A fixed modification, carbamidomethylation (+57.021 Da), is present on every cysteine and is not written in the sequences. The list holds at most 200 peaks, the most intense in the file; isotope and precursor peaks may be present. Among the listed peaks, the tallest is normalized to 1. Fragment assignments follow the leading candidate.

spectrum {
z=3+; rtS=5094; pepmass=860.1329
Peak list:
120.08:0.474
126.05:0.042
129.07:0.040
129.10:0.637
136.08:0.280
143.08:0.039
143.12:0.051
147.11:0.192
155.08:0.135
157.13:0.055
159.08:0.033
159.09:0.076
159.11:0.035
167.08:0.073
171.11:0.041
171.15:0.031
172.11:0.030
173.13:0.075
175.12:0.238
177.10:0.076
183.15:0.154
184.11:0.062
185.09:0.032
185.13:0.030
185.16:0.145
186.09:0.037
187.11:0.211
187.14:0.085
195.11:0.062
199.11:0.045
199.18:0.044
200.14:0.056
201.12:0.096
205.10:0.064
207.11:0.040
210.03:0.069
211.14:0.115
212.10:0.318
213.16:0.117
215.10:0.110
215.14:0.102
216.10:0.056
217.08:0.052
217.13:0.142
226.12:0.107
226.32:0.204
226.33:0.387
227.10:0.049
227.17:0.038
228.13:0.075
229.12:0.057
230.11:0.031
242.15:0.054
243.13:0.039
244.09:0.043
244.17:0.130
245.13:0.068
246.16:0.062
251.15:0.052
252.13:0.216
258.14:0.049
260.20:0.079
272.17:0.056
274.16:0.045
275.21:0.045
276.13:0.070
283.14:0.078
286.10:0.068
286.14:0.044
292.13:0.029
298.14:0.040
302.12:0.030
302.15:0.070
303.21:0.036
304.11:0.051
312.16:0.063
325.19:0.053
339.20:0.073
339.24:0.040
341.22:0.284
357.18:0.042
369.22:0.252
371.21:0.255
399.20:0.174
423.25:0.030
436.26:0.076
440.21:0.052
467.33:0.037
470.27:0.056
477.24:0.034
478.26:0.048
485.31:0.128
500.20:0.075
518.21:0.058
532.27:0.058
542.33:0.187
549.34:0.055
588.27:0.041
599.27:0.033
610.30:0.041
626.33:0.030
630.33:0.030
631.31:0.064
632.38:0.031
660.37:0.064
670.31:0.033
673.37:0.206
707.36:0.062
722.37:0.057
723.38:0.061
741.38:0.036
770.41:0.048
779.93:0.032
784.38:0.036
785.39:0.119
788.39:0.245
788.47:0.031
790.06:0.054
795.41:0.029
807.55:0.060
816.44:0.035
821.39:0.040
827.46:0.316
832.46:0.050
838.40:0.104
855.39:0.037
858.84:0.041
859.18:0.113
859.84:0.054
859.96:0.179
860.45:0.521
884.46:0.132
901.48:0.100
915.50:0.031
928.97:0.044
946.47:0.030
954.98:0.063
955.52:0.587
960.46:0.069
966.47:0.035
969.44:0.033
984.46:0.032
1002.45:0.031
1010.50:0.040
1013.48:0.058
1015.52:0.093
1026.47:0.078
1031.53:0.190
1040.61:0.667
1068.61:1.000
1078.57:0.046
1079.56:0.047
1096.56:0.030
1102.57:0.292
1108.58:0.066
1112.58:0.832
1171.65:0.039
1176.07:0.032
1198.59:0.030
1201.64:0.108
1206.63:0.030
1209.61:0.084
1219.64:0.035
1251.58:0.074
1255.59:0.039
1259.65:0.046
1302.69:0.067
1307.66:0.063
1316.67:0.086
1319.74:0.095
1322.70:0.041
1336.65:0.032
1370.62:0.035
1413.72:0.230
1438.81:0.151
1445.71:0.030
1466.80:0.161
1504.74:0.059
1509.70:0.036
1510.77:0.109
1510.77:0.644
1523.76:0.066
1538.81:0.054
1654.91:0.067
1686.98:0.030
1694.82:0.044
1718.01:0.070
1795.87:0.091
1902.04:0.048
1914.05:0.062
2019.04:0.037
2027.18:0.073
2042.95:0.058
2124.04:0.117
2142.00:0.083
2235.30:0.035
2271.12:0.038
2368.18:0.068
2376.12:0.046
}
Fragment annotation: 120.08 [imm. F] | 129.10 [y1-H2O] | 147.11 [y1] | 187.14 [a2] | 215.14 [b2] | 252.13 [int. PPG] | 260.20 [y2] | 283.14 [int. GPQ] | 302.15 [int. PGF] | 325.19 [int. PNI] | 339.20 [int. QLP] | 357.18 [int. DQL] | 399.20 [int. PPGF] | 436.26 [int. QLPP] | 440.21 [int. PNID] | 478.26 [b8^2] | 485.31 [y4] | 542.33 [y5] | 610.30 [int. PPGFPN] | 626.33 [int. PGFPNI] | 630.33 [y11^2] | 660.37 [b12^2] | 673.37 [y6] | 707.36 [y13^2] | 788.39 [y7] | 827.46 [b7] | 901.48 [y8] | 955.52 [b8] | 1015.52 [y9] | 1040.61 [a9] | 1068.61 [b9] | 1112.58 [y10] | 1259.65 [y11] | 1316.67 [y12] | 1319.74 [b12] | 1413.72 [y13] | 1438.81 [a13] | 1466.80 [b13] | 1510.77 [y14] | 2019.04 [b18-H2O]
Assignment: LTVLREDQLPPGFPNIDMGPQLK, probability 90%
Modifications: none
Monoisotopic mass: 2577.3625 Da
Error: +5.6 ppm
Share of listed intensity explained: 42%
Bonds covered: 16 of 22
Precursor neutral mass: 2577.377 Da
Residues the ladder does not order: L1-T2, V3-D7, P20-Q21
Further peaks fit a co-eluting peptide: DVSDTVAFVEWTPPR (2+, m/z 859.92): 175.12 [y1] | 215.10 [b2] | 272.17 [y2] | 369.22 [y3] | 470.27 [y4] | 518.21 [b5] | 785.39 [y6] | 884.46 [y7] | 1031.53 [y8] | 1102.57 [y9] | 1201.64 [y10] | 1302.69 [y11] | 1504.74 [y13]

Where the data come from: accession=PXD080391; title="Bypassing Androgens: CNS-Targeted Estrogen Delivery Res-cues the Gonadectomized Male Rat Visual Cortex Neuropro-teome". The origin of the sample is Rattus norvegicus. The study asks how androgen deprivation by orchiectomy changes the visual cortex proteome of male Brown Norway rats. It also tests whether brain-targeted estradiol delivery from DHED prodrug eye drops reverses these changes. The discovery comparison is intact (naive) versus orchiectomized rats, n=5 each; a second set compares orchiectomized rats given DHED or vehicle eye drops for 21 days. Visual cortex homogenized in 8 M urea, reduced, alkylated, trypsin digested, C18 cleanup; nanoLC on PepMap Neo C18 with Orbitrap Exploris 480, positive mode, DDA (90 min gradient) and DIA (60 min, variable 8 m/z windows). The sample: strain: Brown Norway; material: visual cortex; treatment: orchiectomy. The digestion used trypsin. MS/MS acquired on Orbitrap Exploris 480.